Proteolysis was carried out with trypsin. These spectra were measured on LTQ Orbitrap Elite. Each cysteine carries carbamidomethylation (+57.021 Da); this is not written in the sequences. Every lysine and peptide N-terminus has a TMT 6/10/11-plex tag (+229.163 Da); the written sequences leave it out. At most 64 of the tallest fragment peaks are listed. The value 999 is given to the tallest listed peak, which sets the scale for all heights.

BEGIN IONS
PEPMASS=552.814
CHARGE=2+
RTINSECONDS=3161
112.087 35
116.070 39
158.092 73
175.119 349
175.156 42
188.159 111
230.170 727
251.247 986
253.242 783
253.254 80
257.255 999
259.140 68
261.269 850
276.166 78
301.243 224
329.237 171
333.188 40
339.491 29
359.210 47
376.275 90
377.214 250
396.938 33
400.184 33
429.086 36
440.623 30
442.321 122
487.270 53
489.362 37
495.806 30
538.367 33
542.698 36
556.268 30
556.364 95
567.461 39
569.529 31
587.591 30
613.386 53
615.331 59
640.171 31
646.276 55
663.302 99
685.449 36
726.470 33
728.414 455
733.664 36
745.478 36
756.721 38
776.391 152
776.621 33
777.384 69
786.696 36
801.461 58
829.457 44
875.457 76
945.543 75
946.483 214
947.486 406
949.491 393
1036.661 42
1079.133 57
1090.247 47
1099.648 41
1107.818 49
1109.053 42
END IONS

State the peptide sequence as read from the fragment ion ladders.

The precursor has m/z 552.814 and charge 2+, which gives a neutral mass of 1103.613 Da.

y ions: C-terminus first, starting mass water plus a proton (19.018):
y1 175.119: +156.101 = R
y2 276.166: +101.047 = T
y3 377.214: +101.048 = T
y? 663.302: +286.088 = an unassigned stretch
y? 776.391: +113.089 = L/I
Final y -> MH+: 328.23 = V with the terminal +229.16

b-ion series, N-terminus onward, starting at 1.007 (a proton):
b1 329.237: +328.230 = V with the terminal +229.16
b2 442.321: +113.084 = L/I
b3 556.364: +114.043 = N
b4 613.386: +57.022 = G
b5 728.414: +115.028 = D
b6 829.457: +101.043 = T
The whole peptide (MH+ - H2O) lies 257.15 above the last b ion, matching a gap (could be R + T, in either order)

Record: peptide VLNGDTTR, matched; mass 1103.614 Da, calculated. The masses do not tell L from I, so that choice is not read from the ladders.

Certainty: 99%
Annotated peaks: 112.087 -> immonium R-NH3 | 158.092 -> y1-NH3 | 175.119 -> y1 | 230.170 -> cleaved tag | 259.140 -> y2-NH3 | 276.166 -> y2 | 301.243 -> a1 | 329.237 -> b1 | 377.214 -> y3 | 400.184 -> LNGD internal | 442.321 -> b2 | 556.364 -> b3 | 613.386 -> b4 | 646.276 -> y6-NH3 | 663.302 -> y6 | 728.414 -> b5 | 776.391 -> y7 | 801.461 -> a6 | 829.457 -> b6